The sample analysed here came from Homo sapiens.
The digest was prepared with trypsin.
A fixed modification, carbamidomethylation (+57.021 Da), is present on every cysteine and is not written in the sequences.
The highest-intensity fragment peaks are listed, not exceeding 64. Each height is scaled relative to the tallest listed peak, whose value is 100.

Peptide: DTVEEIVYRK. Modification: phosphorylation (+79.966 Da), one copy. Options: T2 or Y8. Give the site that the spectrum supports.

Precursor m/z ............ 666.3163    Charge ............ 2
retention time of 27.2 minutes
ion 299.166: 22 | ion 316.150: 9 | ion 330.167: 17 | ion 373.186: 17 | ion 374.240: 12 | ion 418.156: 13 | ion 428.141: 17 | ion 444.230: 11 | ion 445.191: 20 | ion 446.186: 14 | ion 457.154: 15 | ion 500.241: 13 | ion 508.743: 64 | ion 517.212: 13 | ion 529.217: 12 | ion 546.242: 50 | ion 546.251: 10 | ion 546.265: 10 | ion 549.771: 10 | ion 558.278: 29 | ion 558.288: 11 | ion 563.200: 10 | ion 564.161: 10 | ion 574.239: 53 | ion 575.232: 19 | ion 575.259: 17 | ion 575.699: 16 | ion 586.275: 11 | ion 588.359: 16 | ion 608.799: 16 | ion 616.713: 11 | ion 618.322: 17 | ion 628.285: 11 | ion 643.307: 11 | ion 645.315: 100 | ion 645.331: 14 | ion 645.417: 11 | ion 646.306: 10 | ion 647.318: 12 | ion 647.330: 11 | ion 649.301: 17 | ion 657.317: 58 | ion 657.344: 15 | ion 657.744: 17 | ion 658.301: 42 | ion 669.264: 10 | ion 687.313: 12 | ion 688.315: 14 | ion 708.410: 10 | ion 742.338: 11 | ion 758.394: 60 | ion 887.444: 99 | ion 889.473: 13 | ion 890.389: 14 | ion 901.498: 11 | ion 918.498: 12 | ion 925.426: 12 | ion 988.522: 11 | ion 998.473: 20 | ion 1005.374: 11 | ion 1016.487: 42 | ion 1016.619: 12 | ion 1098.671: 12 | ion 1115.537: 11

It is on Y8, making the peptide DTVEEIVY(ph)RK. y7(2+) at 508.743, y4 at 645.315 and y6 at 887.444 can be matched with the modification on Y8, but not with it on T2.

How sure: 99%
Peaks accounted for:
546.242	y3 +Y(ph)RK
645.315	y4 +V
758.394	y5 +I
887.444	y6 +E
444.230	y6(2+)
1016.487	y7 +E
508.743	y7(2+)
1115.537	y8 +V
558.278	y8(2+)
608.799	y9(2+) +T
316.150	b3 +DTV
445.191	b4 +E
574.239	b5 +E
687.313	b6 +I
529.217	y3-NH3
628.285	y4-NH3
998.473	y7-H2O
549.771	y8-NH3(2+)
657.317	p-H2O(2+)
330.167	internal-TVE